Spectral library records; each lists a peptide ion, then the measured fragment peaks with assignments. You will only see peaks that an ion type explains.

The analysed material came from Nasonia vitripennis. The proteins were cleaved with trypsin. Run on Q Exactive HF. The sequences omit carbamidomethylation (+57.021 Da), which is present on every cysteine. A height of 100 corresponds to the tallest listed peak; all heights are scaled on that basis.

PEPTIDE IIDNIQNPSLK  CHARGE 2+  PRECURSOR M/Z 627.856
101.071:8(immonium Q)  129.102:31(y1-H2O)
130.086:9(y1-NH3)  147.112:22(y1)
173.128:7(int. SL-CO)  183.112:5(int. SL-H2O)
199.180:100(a2)  200.139:5(int. NI-CO)
201.122:7(int. SL)  227.175:31(b2)
228.134:10(int. NI)  229.117:4(int. ID)
230.077:8(int. DN)  260.196:5(y2)
342.201:8(b3)  343.160:10(int. IDN)
347.227:3(y3)  428.249:4(a4)
439.220:5(b4-NH3)  444.281:40(y4)
456.245:10(b4)  558.327:19(y5)
569.324:5(b5)  668.367:4(y6-H2O)
669.356:12(y6-NH3)  686.382:27(y6)
799.472:10(y7)  1011.509:11(y9-NH3)
1028.535:79(y9)  1124.592:4(y10-NH3)
1141.624:7(y10)
P(correct): 99%

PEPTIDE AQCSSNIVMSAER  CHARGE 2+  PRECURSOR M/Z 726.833
101.071:9(immonium Q)  102.055:12(immonium E)
133.043:22(immonium C(cam))  175.118:37(y1)
183.076:42(b2-NH3)  200.102:76(b2)
304.160:8(y2)  360.133:22(b3)
375.196:10(y3)  462.230:34(y4)
593.270:54(y5)  682.304:9(y12-H2O(2+))
692.337:87(y6)  805.425:25(y7)
919.467:34(y8)  1006.494:40(y9)
1093.528:63(y10)  1253.559:100(y11)
P(correct): 99%